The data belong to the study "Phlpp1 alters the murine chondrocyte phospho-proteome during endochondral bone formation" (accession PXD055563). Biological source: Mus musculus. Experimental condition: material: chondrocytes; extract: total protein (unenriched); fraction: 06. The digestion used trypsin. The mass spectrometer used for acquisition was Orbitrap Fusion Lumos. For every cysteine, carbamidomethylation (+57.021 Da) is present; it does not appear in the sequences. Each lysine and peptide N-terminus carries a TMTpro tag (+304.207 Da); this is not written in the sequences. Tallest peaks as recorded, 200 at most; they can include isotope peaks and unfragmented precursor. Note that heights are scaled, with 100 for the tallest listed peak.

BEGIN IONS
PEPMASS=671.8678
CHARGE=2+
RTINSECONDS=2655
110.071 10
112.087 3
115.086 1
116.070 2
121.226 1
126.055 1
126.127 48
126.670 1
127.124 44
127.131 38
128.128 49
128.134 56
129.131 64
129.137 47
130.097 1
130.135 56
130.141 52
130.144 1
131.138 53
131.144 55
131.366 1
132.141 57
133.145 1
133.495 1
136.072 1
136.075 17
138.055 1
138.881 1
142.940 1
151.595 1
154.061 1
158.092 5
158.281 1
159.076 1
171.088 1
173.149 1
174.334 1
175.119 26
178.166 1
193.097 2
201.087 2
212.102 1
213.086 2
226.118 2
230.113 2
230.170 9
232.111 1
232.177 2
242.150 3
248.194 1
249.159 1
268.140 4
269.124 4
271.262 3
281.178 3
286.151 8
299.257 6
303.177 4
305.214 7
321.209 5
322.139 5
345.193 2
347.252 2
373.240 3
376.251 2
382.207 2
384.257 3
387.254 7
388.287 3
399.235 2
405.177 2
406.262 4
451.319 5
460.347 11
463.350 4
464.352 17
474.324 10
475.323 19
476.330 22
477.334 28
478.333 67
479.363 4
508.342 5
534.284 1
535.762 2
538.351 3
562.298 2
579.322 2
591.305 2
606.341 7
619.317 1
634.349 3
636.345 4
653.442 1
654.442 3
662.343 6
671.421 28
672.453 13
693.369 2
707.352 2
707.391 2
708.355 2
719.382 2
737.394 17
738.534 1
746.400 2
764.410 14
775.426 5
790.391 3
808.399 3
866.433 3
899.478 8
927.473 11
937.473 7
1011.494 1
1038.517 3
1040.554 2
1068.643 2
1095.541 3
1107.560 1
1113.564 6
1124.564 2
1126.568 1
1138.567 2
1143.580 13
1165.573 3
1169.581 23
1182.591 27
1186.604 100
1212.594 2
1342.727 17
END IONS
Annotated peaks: 175.119 (y(1) +R); 303.177 (y(2) +Q); 579.322 (y(4) +YI); 636.345 (y(5) +G); 737.394 (y(6) +T); 866.433 (y(7) +E); 937.473 (y(8) +A); 406.262 (b(1) +T); 606.341 (b(3) +AE); 707.391 (b(4) +T); 764.410 (b(5) +G); 927.473 (b(6) +Y); 1040.554 (b(7) +I); 158.092 (y(1)-NH3); 286.151 (y(2)-NH3); 399.235 (y(3)-NH3); 562.298 (y(4)-NH3); 619.317 (y(5)-NH3); 719.382 (y(6)-H2O); 746.400 (b(5)-H2O); 899.478 (a(6)); 1342.727 (precursor); 322.139 (int(TGY)); 112.087 (R-NH3 immonium); 136.075 (Y immonium); 305.214 (tag ion); 126.127 (reporter ion); 127.124 (reporter ion); 127.131 (reporter ion); 128.128 (reporter ion); 128.134 (reporter ion); 129.131 (reporter ion); 129.137 (reporter ion); 130.135 (reporter ion); 130.141 (reporter ion); 130.144 (reporter ion); 131.138 (reporter ion); 131.144 (reporter ion); 132.141 (reporter ion); 133.145 (reporter ion)
What it could be:
#1 TAETGYIQR | confident
Mods: only the fixed ones; Molecular formula: C52[13C]7H96N14[15N]2O19; Calculated monoisotopic mass: 1341.7213 Da; Matched intensity: 58%; Bond coverage: 8 of 8; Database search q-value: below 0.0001; From protein: DNA-directed RNA polymerase II subunit RPB1 (Polr2a, P08775); Protein's organism: Mus musculus; Precursor neutral mass: 1341.721 Da